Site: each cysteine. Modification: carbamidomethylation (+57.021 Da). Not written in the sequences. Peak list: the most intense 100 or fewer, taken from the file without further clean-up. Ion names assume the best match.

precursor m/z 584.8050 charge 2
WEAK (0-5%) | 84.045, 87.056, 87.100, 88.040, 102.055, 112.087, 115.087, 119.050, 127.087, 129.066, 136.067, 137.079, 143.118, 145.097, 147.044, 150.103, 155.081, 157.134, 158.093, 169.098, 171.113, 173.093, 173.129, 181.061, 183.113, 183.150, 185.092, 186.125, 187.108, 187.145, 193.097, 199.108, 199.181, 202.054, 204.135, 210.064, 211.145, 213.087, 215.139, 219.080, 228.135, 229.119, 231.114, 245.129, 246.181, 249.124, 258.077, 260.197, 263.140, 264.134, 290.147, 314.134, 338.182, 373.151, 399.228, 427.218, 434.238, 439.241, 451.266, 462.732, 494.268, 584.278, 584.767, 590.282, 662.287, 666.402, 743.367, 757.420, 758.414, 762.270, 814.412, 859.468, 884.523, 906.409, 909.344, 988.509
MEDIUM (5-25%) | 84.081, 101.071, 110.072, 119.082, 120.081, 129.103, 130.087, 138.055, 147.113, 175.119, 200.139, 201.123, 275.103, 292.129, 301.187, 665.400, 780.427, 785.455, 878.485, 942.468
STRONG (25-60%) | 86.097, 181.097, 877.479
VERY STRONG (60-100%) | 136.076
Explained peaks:
175.119  y1
451.266  y3
665.400  y5
780.427  y6
877.479  y7
439.241  y7²⁺
292.129  b2
158.093  y1-NH3
434.238  y3-NH3
859.468  y7-H2O
988.509  y8-NH3
494.268  y8-H2O²⁺
275.103  b2-NH3
264.134  a2
185.092  internal PD-CO
187.145  internal TI-CO
213.087  internal PD
215.139  internal TI
314.134  internal PDT
427.218  internal PDTI
590.282  internal PDTIY
84.045  imm. Q-NH3
86.097  imm. L/I
88.040  imm. D
101.071  imm. Q
112.087  imm. R-NH3
136.076  imm. Y
87.100  imm. L/I M+1
137.079  imm. Y M+1
666.402  y5 M+1
878.485  y7 M+1
Candidates, best first:
* YQPDTIYIR (high)
Calculated monoisotopic mass: 1167.5924 Da; Intensity explained: 50%; Backbone bonds with an ion: 5 of 8; Precursor neutral mass: 1167.595 Da; Stretches of unproven order: Y1-Q2, T5-I6, Y7-I8

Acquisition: The study covers Caenorhabditis elegans and Homo sapiens. Proteins were subjected to digestion with trypsin. Peptides were fragmented with HCD and the spectra were recorded on Q Exactive HF.